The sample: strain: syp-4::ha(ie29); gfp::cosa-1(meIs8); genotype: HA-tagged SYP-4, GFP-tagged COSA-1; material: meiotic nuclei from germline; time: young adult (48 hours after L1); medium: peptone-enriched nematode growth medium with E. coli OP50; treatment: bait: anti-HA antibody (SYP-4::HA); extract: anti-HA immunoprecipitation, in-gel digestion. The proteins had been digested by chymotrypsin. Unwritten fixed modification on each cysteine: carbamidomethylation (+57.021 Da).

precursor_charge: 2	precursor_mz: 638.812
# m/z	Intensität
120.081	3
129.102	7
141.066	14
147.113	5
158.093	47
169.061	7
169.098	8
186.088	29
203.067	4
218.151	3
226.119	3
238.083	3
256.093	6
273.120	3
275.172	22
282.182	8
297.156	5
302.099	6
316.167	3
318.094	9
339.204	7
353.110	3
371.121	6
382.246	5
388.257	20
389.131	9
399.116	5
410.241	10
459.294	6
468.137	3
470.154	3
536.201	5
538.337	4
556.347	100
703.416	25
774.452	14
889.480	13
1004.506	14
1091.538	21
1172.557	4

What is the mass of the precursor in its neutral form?
Taking the proton mass 1.00728 off the m/z and then multiplying by 2 gives 1275.609 Da.

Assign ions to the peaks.
* 147.11 = y1 +K
* 218.15 = y2 +A
* 275.17 = y3 +G
* 388.26 = y4 +L
* 459.29 = y5 +A
* 556.35 = y6 +P
* 703.42 = y7 +F
* 774.45 = y8 +A
* 889.48 = y9 +D
* 1004.51 = y10 +D
* 1091.54 = y11 +S
* 186.09 = b2 +NA
* 273.12 = b3 +S
* 129.10 = y1-H2O
* 169.06 = b2-NH3
* 256.09 = b3-NH3
* 371.12 = b4-NH3
* 158.09 = a2
* 169.10 = internal PA
* 203.07 = internal SD
* 282.18 = internal PAL
* 302.10 = internal DDA
* 316.17 = internal AFP
* 318.09 = internal SDD
* 339.20 = internal PALG
* 389.13 = internal ASDD
* 410.24 = internal PALGA
* 120.08 = Imm-F

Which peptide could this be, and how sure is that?
NASDDAFPALGAK (confidence 99%)

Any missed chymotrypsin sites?
The peptide has 1, after L10.

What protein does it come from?
Hyaluronan/mRNA-binding protein domain-containing protein (vig-1, H2KYR1), residues 366 to 378.

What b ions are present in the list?
b2 and b3.